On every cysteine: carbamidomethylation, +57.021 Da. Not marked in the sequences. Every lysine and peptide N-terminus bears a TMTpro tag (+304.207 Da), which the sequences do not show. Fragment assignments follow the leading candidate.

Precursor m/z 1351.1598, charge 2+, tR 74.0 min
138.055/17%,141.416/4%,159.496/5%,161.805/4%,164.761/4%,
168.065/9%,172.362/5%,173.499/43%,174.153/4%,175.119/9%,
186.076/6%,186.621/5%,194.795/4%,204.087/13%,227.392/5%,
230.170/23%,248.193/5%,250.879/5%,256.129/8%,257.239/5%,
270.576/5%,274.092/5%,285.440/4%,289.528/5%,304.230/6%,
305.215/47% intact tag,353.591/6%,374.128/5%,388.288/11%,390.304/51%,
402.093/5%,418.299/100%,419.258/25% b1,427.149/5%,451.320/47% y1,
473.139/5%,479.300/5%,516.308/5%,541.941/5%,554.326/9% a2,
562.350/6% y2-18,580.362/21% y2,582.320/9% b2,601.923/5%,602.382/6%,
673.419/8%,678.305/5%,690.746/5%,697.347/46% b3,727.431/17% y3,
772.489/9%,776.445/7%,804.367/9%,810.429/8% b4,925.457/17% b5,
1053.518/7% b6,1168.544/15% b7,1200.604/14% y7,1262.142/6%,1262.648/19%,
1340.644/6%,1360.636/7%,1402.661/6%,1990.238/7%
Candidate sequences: {"NYDLDQDGYISQEEFEK": "firm"}
Calculated monoisotopic mass: 2700.3052 Da
Protein match: RAS guanyl-releasing protein 1 (Rasgrp1, Q9R1K8)
Taxon: Rattus norvegicus
Order not fixed by the main ion series: G8-I10, S11-E14

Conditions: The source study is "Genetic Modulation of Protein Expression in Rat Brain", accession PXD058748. The sample was prepared from Rattus norvegicus. Conditions of this sample: material: whole brain. The protease used was trypsin. Which instrument and fragmentation? Orbitrap Fusion and HCD.